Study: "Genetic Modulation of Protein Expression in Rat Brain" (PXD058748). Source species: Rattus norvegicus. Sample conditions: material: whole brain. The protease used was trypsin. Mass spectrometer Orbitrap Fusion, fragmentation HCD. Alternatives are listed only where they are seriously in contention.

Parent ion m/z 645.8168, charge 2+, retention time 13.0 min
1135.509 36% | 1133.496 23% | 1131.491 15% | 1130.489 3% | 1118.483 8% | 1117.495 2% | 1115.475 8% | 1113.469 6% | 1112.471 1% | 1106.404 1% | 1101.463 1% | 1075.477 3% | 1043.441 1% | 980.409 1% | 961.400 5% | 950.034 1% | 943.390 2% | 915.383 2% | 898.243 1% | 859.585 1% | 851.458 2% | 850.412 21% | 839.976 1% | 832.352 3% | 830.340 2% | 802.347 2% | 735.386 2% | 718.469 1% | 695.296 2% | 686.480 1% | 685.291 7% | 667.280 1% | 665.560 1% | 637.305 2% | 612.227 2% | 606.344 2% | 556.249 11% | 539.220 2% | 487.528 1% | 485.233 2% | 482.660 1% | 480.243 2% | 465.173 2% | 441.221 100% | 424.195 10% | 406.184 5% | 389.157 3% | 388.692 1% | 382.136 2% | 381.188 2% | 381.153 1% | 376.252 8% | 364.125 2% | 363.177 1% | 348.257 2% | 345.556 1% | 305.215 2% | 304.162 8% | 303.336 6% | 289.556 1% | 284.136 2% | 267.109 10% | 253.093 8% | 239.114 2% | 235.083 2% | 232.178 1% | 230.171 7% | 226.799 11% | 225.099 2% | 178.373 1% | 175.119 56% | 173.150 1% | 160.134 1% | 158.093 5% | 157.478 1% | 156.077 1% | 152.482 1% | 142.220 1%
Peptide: (tmtpro)-ATEEDHER, probability 99%
Elemental formula: C46[13C]7H84N14[15N]2O21 | Precursor mass error: +1.4 ppm | Intensity explained: 57% | Source protein: ELKS/Rab6-interacting/CAST family member 1 (Erc1, Q811U3) | Order not shown by the fragments: T2-E3
Peak assignments:
441.22,y3
175.12,y1
850.41,b5
556.25,y4
424.20,y3-NH3
267.11,int(HE)
253.09,int(DH)
376.25,b1
304.16,y2
685.29,y5
158.09,y1-NH3
305.22,whole tag
539.22,y4-NH3
735.39,b4
239.11,int(HE-CO)
382.14,int(EDH)
485.23,b6-H2O 2+
364.13,int(EDH-H2O)
348.26,a1
637.31,parent-NH3 2+
606.34,b3
225.10,int(DH-CO)
915.38,y7
667.28,y5-H2O